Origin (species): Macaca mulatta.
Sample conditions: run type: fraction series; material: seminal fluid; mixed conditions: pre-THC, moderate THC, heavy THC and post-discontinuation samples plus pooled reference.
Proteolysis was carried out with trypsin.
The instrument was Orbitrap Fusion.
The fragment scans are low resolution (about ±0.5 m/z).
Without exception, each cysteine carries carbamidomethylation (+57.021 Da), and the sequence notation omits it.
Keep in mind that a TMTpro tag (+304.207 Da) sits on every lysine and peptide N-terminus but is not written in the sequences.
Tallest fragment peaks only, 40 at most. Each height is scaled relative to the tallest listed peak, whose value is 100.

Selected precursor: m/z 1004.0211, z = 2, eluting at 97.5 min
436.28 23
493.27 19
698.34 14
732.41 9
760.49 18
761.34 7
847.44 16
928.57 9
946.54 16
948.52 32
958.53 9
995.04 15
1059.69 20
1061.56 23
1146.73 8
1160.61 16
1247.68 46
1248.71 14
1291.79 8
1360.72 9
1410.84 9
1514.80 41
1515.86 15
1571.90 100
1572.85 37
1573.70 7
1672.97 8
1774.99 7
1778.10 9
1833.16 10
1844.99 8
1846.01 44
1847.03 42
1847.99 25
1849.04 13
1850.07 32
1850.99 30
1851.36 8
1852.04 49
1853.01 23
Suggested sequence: MGPGLSVLSYTYVCR
Reliability: 99%
PTMs: only the fixed ones
Chemical formula: C83[13C]7H144N20[15N]2O25S2
Error: -0.7 ppm
Intensity explained: 64%
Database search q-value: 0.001
Order not shown by the fragments: P3-G4, Y12-V13
Peak labels:
y5 698.34
y7 948.52
y8 1061.56
y9 1160.61
y10 1247.68
y11 1360.72
y13 1514.80
y14 1571.90
b1 436.28
b2 493.27
b5 760.49
b6 847.44
b7 946.54
b8 1059.69
b9 1146.73
b11 1410.84
b13 1672.97
b14 1833.16
b7-H2O 928.57
b10-H2O 1291.79
a5 732.41
parent-H2O++ 995.04
b5 isotope 761.34
y10 isotope 1248.71
y13 isotope 1515.86
y14 isotope 1572.85